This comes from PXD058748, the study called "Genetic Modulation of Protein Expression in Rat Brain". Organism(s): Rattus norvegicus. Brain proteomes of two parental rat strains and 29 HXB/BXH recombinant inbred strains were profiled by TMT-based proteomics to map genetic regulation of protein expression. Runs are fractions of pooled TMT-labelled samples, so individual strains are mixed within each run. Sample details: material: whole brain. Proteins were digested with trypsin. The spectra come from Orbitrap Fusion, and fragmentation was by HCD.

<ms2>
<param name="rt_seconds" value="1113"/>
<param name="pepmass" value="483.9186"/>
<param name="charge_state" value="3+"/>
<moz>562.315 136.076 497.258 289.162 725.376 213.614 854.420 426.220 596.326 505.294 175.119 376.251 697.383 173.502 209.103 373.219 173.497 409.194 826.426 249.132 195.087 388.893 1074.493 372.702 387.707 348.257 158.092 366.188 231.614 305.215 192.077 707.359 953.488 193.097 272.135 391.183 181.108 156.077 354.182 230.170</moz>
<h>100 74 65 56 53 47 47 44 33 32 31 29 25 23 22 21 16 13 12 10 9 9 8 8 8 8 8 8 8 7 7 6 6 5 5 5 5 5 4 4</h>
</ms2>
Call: [+304.2071]-AEGYEVAHGGR
Match probability: 99%
Could also be: -
Modifications: a TMTpro tag on the N-terminus | Precursor error: +0.5 ppm | Explained intensity: 85% | Bond coverage: 9 of 10 | Observed mass: 1448.734 Da | Order taken from the database: none
Peak labels: imm(Y) (136.076) | y1-NH3 (158.092) | y1 (175.119) | int(AH-CO) (181.108) | int(HG) (195.087) | int(AH) (209.103) | y4++ (213.614) | y5++ (249.132) | y3-NH3 (272.135) | y3 (289.162) | intact tag (305.215) | a1 (348.257) | y7-H2O++ (354.182) | b1 (376.251) | y4-NH3 (409.194) | y4 (426.220) | y5 (497.258) | b2 (505.294) | b3 (562.315) | y6 (596.326) | a4 (697.383) | b4 (725.376) | a5 (826.426) | b5 (854.420) | b6 (953.488) | y10 (1074.493)